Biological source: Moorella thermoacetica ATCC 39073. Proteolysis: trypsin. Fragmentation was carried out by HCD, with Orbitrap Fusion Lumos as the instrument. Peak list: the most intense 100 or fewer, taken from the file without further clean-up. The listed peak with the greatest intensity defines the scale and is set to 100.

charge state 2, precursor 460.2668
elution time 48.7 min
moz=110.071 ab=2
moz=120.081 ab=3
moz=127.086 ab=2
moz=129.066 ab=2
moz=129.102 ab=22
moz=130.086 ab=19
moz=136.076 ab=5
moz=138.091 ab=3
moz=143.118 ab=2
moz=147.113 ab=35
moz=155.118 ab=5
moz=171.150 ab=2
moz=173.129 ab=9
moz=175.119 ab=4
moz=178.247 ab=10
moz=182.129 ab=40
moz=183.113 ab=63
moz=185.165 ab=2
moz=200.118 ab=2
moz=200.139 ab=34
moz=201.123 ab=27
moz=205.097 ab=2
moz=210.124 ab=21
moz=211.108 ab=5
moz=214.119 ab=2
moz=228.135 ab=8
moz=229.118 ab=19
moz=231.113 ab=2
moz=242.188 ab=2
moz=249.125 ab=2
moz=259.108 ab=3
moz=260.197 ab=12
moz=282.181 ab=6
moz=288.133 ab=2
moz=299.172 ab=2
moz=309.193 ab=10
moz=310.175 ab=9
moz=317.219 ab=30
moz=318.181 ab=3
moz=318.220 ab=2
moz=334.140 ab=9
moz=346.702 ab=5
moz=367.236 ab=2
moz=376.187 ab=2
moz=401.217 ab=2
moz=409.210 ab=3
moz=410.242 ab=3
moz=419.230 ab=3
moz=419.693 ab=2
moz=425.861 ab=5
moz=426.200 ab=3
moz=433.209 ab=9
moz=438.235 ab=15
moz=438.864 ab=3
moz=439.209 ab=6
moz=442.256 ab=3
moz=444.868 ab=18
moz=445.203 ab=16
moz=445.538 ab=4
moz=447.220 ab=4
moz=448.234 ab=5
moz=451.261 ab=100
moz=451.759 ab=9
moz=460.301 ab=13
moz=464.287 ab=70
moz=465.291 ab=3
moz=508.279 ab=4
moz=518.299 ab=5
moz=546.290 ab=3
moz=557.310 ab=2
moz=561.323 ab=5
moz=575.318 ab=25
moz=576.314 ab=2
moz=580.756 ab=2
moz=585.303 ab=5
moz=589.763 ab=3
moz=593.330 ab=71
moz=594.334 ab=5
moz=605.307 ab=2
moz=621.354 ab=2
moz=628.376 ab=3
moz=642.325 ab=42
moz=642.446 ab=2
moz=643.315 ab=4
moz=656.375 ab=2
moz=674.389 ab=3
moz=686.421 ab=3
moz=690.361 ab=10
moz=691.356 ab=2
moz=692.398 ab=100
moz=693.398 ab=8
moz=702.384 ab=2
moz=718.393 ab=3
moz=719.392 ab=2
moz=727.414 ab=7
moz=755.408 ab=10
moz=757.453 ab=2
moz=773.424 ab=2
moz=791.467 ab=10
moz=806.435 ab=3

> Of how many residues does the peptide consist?
8 amino acid residues.

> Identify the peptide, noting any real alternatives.
1. QVVEFGLK: very high

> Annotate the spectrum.
120.081	imm F
129.102	y1-18
130.086	y1-17
147.113	y1
200.139	a2
201.123	internal VE-28
205.097	internal FG
210.124	b2-18
211.108	b2-17
228.135	b2
229.118	internal VE
242.188	y2-18
260.197	y2
309.193	b3-18
310.175	b3-17
317.219	y3
318.181	internal FGL
318.220	y3 13C
334.140	internal EFG
346.702	y6^2
376.187	internal VEF
433.209	internal VEFG
438.235	b4-18
451.261	precursor-18^2
451.759	precursor-18^2 13C
464.287	y4
465.291	y4 13C
575.318	y5-18
585.303	b5-18
593.330	y5
594.334	y5 13C
642.325	b6-18
643.315	b6-17
674.389	y6-18
692.398	y6
693.398	y6 13C
755.408	b7-18
773.424	b7
791.467	y7